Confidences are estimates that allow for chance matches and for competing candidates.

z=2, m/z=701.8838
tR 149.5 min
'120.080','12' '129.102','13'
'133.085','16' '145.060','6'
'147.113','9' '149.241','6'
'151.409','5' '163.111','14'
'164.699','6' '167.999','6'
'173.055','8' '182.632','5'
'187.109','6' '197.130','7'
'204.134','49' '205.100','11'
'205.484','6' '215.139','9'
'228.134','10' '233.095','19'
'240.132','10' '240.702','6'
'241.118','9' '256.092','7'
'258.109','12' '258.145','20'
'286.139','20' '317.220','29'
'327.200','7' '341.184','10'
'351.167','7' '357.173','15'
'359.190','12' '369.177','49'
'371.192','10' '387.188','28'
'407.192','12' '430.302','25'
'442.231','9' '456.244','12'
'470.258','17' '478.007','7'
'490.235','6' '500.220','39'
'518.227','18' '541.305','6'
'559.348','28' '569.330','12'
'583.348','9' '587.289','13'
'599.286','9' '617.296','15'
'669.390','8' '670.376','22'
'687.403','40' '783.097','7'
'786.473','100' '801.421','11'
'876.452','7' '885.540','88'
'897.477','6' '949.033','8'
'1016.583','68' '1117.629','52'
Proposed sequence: N(deam)GLTMVVQELLGK - confident
Formula: C61H107N15O20S
Calculated mass: 1401.7538 Da
Precursor error: -0.5 ppm
Backbone bonds with an ion: 11 of 12
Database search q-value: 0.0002
Species: Homo sapiens
Neutral mass: 1401.753 Da
Stretches of unproven order: N1-G2
Peaks accounted for:
'120.080','12'(?) '129.102','13'(y1-H2O+)
'133.085','16'(?) '145.060','6'(a2+)
'147.113','9'(y1+) '149.241','6'(?)
'151.409','5'(?) '163.111','14'(?)
'164.699','6'(?) '167.999','6'(?)
'173.055','8'(b2+) '182.632','5'(?)
'187.109','6'(y2-NH3+) '197.130','7'(int. LT-H2O)
'204.134','49'(y2+) '205.100','11'(int. TM-CO)
'205.484','6'(?) '215.139','9'(int. LT)
'228.134','10'(int. VQ) '233.095','19'(int. TM)
'240.132','10'(?) '240.702','6'(?)
'241.118','9'(?) '256.092','7'(?)
'258.109','12'(int. QE) '258.145','20'(a3+)
'286.139','20'(b3+) '317.220','29'(y3+)
'327.200','7'(int. VVQ) '341.184','10'(?)
'351.167','7'(?) '357.173','15'(?)
'359.190','12'(a4+) '369.177','49'(b4-H2O+)
'371.192','10'(int. QEL) '387.188','28'(b4+)
'407.192','12'(?) '430.302','25'(y4+)
'442.231','9'(?) '456.244','12'(int. VVQE)
'470.258','17'(int. VQEL) '478.007','7'(?)
'490.235','6'(a5+) '500.220','39'(b5-H2O+)
'518.227','18'(b5+) '541.305','6'(?)
'559.348','28'(y5+) '569.330','12'(?)
'583.348','9'(?) '587.289','13'(?)
'599.286','9'(b6-H2O+) '617.296','15'(b6+)
'669.390','8'(y6-H2O+) '670.376','22'(y6-NH3+)
'687.403','40'(y6+) '783.097','7'(?)
'786.473','100'(y7+) '801.421','11'(?)
'876.452','7'(?) '885.540','88'(y8+)
'897.477','6'(?) '949.033','8'(?)
'1016.583','68'(y9+) '1117.629','52'(y10+)

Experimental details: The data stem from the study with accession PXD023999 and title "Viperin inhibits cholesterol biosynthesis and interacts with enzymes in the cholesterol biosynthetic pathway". The specimen is from Homo sapiens. Experimental condition: strain: HEK293T; material: cells; genotype: 3x-FLAG empty vector; treatment: anti-FLAG pull-down; extract: anti-FLAG immunoprecipitation. Proteins were subjected to digestion with trypsin. Acquisition details: instrument Orbitrap Fusion, fragmentation HCD.